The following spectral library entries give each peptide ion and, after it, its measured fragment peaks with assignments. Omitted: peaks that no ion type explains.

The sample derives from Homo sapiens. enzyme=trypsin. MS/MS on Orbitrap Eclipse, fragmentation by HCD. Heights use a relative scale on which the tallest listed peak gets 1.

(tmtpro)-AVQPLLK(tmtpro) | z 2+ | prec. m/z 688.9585
mass 183.148; ab 0.03; label internal PL-CO
mass 211.143; ab 0.03; label internal PL
mass 305.213; ab 0.20; label cleaved tag
mass 348.255; ab 0.17; label a1
mass 376.250; ab 0.56; label b1
mass 447.323; ab 0.09; label a2
mass 451.318; ab 0.48; label y1
mass 475.318; ab 0.47; label b2
mass 564.402; ab 0.26; label y2
mass 575.381; ab 0.12; label a3
mass 603.376; ab 0.82; label b3
mass 677.484; ab 0.06; label y3
mass 679.951; ab 0.04; label precursor-H2O^2+
mass 680.445; ab 0.04; label precursor-NH3^2+
mass 700.428; ab 0.04; label b4
mass 774.538; ab 1.00; label y4
mass 785.516; ab 0.05; label a5
mass 813.512; ab 0.24; label b5
mass 885.570; ab 0.12; label y5-NH3
mass 898.601; ab 0.05; label a6
mass 902.596; ab 0.09; label y5
mass 926.595; ab 0.16; label b6
mass 1001.664; ab 0.12; label y6
Estimated probability: 99%

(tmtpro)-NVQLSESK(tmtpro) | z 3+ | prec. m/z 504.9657
mass 173.128; ab 0.02; label internal LS-CO
mass 183.112; ab 0.02; label internal LS-H2O
mass 189.086; ab 0.07; label internal SE-CO
mass 199.070; ab 0.06; label internal SE-H2O
mass 201.123; ab 0.03; label internal LS
mass 217.081; ab 0.07; label internal SE
mass 226.163; ab 0.02; label y1^2+
mass 228.133; ab 0.03; label internal VQ
mass 260.673; ab 0.01; label y2-H2O^2+
mass 269.679; ab 0.04; label y2^2+
mass 304.113; ab 0.01; label internal SES
mass 305.213; ab 0.12; label cleaved tag
mass 368.710; ab 0.03; label y4-H2O^2+
mass 391.261; ab 0.04; label a1
mass 419.256; ab 1.00; label b1
mass 434.255; ab 0.21; label y5^2+
mass 451.318; ab 0.37; label y1
mass 490.329; ab 0.15; label a2
mass 518.324; ab 0.57; label b2
mass 520.339; ab 0.03; label y2-H2O
mass 538.350; ab 0.59; label y2
mass 618.387; ab 0.08; label a3
mass 629.355; ab 0.02; label b3-NH3
mass 646.382; ab 0.76; label b3
mass 649.381; ab 0.06; label y3-H2O
mass 667.392; ab 0.20; label y3
mass 731.471; ab 0.02; label a4
mass 736.412; ab 0.06; label y4-H2O
mass 742.438; ab 0.02; label b4-NH3
mass 754.423; ab 0.29; label y4
mass 759.465; ab 0.09; label b4
mass 828.486; ab 0.05; label b5-H2O
mass 846.496; ab 0.02; label b5
mass 849.497; ab 0.02; label y5-H2O
mass 867.507; ab 0.07; label y5
Estimated probability: 99%